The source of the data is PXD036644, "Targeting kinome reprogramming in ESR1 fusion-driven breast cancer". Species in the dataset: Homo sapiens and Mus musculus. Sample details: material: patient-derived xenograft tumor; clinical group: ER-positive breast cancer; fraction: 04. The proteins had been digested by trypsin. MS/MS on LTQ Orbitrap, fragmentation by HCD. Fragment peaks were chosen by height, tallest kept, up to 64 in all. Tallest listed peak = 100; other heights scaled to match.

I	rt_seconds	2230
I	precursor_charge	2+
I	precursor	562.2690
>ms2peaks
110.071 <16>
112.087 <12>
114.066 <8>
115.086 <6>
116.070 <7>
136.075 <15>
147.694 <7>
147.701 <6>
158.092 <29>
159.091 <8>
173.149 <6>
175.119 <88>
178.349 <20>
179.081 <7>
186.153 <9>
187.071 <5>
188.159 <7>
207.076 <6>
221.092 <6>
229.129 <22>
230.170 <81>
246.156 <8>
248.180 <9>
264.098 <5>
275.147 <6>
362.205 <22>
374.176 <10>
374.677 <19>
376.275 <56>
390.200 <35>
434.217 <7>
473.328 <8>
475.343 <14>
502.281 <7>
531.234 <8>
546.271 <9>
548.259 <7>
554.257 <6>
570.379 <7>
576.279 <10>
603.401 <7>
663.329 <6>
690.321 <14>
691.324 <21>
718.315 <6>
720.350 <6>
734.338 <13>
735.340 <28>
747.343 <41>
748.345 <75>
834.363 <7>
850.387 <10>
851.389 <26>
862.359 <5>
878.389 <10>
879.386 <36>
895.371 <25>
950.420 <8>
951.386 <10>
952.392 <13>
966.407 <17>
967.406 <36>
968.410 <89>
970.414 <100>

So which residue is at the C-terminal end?
Arginine, R.

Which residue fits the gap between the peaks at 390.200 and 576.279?
A gap of 186.079 fits tryptophan (W), residue mass 186.079.

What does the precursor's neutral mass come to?
In daltons, 1122.523, from (m/z − 1.00728) × 2.

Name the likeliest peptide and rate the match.
[TMT6plex]-C[Carbamidomethyl]WNGMAR
Assignment confidence: confident

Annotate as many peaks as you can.
y1 +R 175.119, y2 +A 246.156, y4 +GM 434.217, y5 +N 548.259, y6 +W 734.338, b1 +[TMT6plex]-C[Carbamidomethyl] 390.200, b2 +W 576.279, b3 +N 690.321, b4 +G 747.343, b5 +M 878.389, y1-NH3 158.092, y2-NH3 229.129, y5-NH3 531.234, a1 362.205, a5 850.387, imm. R-NH3 112.087, imm. W 159.091, tag ion 230.170

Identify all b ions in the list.
b1, b2, b3, b4 and b5.